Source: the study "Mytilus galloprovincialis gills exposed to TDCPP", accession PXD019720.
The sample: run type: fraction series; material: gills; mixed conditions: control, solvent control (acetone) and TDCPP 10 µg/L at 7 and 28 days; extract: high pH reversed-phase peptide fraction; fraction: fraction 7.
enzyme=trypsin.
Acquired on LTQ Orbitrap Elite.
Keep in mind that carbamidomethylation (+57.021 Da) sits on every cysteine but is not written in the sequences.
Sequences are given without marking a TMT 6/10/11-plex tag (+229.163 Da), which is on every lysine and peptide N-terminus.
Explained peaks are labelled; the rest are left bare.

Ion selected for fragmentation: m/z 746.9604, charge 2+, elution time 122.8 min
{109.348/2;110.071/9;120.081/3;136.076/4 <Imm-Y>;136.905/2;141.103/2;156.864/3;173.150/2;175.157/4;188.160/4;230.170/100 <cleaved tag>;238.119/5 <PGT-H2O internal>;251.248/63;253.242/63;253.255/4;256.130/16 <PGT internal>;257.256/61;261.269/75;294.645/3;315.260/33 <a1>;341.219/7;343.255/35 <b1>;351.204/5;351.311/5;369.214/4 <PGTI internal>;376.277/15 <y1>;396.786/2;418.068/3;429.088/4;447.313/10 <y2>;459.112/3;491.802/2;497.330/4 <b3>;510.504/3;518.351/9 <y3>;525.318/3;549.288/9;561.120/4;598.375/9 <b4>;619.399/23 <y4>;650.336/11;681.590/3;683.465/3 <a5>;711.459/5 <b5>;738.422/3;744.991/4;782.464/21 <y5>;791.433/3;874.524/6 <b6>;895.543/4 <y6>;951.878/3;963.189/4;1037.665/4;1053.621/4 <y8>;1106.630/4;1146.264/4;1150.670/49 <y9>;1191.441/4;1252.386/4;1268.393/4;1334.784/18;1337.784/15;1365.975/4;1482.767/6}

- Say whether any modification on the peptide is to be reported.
  No, there is none to report.

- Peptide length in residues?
  10 amino acid residues.

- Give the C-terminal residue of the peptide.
  Lysine [K].

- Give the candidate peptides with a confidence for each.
  LPGTIYTAAK
Assignment confidence: confident

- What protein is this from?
  Hydroxysteroid dehydrogenase-like protein 2 (MGAL_10B011465, A0A8B6BVE0), residues 50 to 59.

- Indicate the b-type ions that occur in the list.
  b1, b3, b4, b5 and b6.

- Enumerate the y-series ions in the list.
  y1, y2, y3, y4, y5, y6, y8 and y9.